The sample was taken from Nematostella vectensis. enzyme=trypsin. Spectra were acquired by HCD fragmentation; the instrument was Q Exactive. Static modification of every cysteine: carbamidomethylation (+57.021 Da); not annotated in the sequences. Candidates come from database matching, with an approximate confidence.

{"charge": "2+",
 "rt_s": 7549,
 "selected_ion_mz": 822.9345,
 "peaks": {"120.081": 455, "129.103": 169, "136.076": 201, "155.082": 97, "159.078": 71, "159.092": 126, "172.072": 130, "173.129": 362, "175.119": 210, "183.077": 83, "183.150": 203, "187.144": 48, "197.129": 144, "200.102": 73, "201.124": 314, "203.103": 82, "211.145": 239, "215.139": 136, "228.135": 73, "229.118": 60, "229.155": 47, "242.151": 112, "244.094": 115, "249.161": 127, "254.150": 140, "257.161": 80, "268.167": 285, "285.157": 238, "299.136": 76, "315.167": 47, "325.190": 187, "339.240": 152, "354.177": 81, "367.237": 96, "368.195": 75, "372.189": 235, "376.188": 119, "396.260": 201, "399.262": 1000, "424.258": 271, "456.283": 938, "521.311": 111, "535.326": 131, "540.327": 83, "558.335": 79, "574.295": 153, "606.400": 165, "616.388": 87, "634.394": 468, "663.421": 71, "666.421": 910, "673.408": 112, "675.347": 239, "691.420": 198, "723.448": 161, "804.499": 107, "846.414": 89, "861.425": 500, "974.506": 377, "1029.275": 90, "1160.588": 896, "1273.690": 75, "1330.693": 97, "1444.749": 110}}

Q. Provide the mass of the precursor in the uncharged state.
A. 1643.854 Da, found by subtracting 1.00728 from the m/z and multiplying the difference by 2.

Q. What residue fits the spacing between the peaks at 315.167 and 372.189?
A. Measured gap 57.022 versus residue mass 57.021: a match to glycine (G).

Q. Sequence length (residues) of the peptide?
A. It has 14 residues.

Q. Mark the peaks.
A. 175.119 y1 | 574.295 y5 | 675.347 y6 | 861.425 y7 | 974.506 y8 | 1160.588 y9 | 1330.693 y11 | 1444.749 y12 | 201.124 b2 | 315.167 b3 | 372.189 b4 | 354.177 b4-H2O | 173.129 a2 | 285.157 internal NGI | 159.092 immonium W

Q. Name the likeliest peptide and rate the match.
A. TVNGIWIWTGLNDR
Match probability: 0.99
Alternative assignments: nothing close

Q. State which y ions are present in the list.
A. y1, y5, y6, y7, y8, y9, y11 and y12.

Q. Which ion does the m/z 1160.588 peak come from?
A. That's y9 at m/z 1160.588, in other words the last 9 residues (WIWTGLNDR), charge 1+.